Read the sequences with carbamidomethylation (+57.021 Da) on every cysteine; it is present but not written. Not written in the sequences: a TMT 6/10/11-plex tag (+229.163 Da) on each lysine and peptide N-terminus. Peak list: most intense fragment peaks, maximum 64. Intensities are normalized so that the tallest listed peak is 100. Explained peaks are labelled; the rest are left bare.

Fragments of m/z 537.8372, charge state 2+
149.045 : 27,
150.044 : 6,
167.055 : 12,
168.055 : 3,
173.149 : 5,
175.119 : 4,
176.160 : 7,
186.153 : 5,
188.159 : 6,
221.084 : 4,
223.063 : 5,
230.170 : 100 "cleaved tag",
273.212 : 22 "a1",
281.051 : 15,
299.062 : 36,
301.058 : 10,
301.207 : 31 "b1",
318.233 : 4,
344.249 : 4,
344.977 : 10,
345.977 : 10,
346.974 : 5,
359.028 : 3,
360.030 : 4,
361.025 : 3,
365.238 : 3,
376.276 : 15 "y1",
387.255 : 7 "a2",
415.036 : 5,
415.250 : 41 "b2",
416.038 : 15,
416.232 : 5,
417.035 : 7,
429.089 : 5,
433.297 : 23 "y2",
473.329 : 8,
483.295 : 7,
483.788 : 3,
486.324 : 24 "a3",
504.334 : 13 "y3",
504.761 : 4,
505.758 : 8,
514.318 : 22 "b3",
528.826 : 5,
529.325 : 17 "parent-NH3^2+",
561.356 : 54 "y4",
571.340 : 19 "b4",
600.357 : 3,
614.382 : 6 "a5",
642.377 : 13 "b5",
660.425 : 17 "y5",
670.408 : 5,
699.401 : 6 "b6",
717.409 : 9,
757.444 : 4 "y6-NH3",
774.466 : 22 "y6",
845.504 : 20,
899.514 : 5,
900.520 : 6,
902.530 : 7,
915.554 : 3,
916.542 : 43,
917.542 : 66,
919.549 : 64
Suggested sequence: ANVGAGK, very strong, 99%
Modified residues: only the fixed ones | Formula: C41[13C]8H85N11[15N]2O13 | Calculated monoisotopic mass: 1073.6599 Da | Precursor mass error: -0.0 ppm | Intensity explained: 48% | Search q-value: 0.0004 | Residues the ladder does not order: none

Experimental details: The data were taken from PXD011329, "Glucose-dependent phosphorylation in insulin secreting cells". organism=Rattus norvegicus. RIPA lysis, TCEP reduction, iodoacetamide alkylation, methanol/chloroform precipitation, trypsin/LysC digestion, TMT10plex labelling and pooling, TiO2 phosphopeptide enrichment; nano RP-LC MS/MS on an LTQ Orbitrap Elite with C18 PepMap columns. Sample conditions: strain: INS-1E; material: cell lysate; medium: Krebs-Ringer bicarbonate HEPES buffer; multiplexed conditions: high glucose 16.7 mM and low glucose 2.5 mM at 5, 30 and 60 min. Proteins were subjected to digestion with trypsin. Analysis was carried out on LTQ Orbitrap Elite.